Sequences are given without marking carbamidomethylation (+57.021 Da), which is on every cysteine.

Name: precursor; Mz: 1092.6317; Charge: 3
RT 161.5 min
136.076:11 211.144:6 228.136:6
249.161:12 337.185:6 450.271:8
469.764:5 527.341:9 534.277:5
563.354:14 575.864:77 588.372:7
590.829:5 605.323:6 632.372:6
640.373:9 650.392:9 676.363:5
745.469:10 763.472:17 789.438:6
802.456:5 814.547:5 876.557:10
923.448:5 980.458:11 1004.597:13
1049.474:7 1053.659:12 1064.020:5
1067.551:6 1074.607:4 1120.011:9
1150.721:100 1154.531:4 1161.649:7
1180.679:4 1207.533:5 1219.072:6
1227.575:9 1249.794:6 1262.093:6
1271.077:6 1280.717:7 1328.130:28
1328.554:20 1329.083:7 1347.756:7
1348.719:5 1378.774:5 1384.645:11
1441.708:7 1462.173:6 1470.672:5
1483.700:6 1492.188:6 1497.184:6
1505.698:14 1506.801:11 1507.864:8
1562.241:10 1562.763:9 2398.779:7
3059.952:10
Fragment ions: none made
Suggested sequence: unknown

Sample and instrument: enzyme=trypsin. Fragmentation = HCD.